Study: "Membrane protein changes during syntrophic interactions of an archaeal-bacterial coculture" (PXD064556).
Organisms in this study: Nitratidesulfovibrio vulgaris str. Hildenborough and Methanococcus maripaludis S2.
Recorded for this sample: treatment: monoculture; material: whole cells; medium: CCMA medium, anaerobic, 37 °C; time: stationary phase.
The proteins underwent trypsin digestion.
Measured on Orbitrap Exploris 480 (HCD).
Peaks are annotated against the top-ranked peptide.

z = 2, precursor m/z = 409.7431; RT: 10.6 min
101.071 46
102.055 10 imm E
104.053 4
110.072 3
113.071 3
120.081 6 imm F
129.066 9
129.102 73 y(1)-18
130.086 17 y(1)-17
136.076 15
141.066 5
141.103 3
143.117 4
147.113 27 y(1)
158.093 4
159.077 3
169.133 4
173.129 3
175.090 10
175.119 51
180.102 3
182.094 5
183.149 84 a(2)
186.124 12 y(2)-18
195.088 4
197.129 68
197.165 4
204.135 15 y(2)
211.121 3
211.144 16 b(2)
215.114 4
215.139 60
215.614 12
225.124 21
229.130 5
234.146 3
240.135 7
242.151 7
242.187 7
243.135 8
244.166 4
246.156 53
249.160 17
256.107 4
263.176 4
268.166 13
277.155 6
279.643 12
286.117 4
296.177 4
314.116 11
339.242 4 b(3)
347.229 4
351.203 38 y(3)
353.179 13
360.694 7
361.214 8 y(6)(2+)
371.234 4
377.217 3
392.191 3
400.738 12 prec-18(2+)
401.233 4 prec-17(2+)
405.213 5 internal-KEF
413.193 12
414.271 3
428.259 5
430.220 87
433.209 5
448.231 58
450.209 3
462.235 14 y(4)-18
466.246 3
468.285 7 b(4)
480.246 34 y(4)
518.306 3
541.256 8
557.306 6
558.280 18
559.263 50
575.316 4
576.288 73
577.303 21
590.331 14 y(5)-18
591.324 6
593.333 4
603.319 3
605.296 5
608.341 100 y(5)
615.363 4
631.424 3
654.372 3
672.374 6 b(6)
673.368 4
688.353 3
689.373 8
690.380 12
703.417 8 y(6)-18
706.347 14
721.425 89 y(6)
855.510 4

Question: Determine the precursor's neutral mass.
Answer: 817.472 Da [(m/z − 1.00728) × 2].

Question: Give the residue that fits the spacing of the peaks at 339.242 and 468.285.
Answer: The residue matching the gap of 129.043 is glutamate (E), residue mass 129.043.

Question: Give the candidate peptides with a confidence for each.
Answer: PLKEFGK, probability 0.99

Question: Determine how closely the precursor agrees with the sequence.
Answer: The calculated value is m/z 409.7422, and the resulting error is +2.3 ppm.

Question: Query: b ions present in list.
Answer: b2, b3, b4 and b6.